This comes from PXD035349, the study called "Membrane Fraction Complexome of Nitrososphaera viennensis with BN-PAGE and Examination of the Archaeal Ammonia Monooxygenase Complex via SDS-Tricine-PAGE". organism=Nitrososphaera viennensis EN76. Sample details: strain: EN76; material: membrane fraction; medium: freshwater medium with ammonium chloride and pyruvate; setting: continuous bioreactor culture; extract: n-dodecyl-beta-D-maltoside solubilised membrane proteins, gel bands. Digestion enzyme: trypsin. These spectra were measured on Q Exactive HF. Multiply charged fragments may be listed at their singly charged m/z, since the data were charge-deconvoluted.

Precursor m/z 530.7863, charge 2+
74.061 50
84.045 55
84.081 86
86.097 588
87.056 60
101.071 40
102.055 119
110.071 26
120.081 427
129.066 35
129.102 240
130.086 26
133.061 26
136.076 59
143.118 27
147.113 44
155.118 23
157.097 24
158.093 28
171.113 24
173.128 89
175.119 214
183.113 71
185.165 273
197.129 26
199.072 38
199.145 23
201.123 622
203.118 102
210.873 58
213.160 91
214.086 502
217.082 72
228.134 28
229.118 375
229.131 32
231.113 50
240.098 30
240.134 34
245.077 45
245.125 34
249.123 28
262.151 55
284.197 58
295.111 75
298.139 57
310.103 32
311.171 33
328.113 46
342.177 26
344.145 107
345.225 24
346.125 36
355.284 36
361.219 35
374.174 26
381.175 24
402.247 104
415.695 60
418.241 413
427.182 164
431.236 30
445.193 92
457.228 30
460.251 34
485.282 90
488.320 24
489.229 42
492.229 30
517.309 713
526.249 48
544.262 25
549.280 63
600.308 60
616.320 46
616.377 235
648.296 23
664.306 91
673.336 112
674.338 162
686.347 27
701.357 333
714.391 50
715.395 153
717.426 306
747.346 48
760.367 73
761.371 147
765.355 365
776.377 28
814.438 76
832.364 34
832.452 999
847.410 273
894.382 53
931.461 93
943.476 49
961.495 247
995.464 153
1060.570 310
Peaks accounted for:
mz,ion
175.119,y1
262.151,y2
361.219,y3
418.241,y4
517.309,y5
616.377,y6
717.426,y7
832.452,y8
961.495,y9
229.118,b2
344.145,b3
445.193,b4
544.262,b5
158.093,y1-NH3
245.125,y2-NH3
814.438,y8-H2O
943.476,y9-H2O
427.182,b4-H2O
526.249,b5-H2O
201.123,a2
1060.570,p
129.102,internal VG-CO
157.097,internal VG
199.072,internal DT-H2O
199.145,internal VV
217.082,internal DT
245.077,internal ED
328.113,internal EDT-H2O
346.125,internal EDT
74.061,imm. T
84.045,imm. E-H2O
102.055,imm. E
Suggested sequence: VEDTVVGVSR
Chance of being right: 0.99
Could also be: none in contention
Calculated mass: 1059.5560 Da
Precursor error: +1.9 ppm
Share of listed intensity explained: 49%
Cleavages seen: 9 of 9
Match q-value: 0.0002
Protein: YncE family protein (NVIE_005990, A0A060HGV4)
Protein positions: 136-145
Order not shown by the fragments: none